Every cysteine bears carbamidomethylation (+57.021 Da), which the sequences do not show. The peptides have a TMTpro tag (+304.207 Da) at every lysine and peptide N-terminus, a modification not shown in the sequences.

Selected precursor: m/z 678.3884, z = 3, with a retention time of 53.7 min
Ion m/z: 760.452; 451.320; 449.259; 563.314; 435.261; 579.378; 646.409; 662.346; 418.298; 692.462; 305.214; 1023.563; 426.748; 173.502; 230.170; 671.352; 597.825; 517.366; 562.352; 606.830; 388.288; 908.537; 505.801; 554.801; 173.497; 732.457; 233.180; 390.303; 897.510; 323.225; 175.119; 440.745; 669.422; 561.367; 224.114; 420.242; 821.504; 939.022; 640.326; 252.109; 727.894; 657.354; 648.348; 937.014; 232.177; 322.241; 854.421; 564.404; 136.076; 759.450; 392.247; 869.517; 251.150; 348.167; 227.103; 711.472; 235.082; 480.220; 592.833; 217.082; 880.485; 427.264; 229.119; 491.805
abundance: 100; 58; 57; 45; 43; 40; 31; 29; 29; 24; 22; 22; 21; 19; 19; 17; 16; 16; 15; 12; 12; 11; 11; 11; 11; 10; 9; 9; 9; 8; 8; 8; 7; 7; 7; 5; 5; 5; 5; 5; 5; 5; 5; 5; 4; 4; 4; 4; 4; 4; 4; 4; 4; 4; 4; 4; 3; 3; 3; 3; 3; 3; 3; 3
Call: LVENHLDSEIQK (0.99)
Mods: only the fixed ones; Theoretical neutral mass: 2032.1450 Da; Share of listed intensity explained: 73%; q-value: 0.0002; Protein: Thioredoxin domain-containing protein 9 (Txndc9, Q8K581); Residues: 24-35; Order not shown by the fragments: none
Identified fragments:
ion	m/z
internal SE	217.082
internal NH-CO	224.114
internal VE	229.119
internal HL	251.150
internal NH	252.109
tag ion	305.214
a1	390.303
b1	418.298
b5-NH3++	440.745
b5++	449.259
y1	451.320
internal VENH	480.220
b6++	505.801
b2	517.366
b7-NH3++	554.801
y2-H2O	561.367
y2-NH3	562.352
b7++	563.314
y2	579.378
b8-H2O++	597.825
b8++	606.830
b3	646.409
b9-H2O++	662.346
b9++	671.352
y3	692.462
b10++	727.894
a4	732.457
b4	760.452
y4	821.504
a5	869.517
b5-NH3	880.485
b5	897.510
y5	908.537
y6	1023.563

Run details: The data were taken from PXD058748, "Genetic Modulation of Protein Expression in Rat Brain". Sample species: Rattus norvegicus. The sample: material: whole brain. Proteins were digested with trypsin. Acquisition: HCD on Orbitrap Fusion.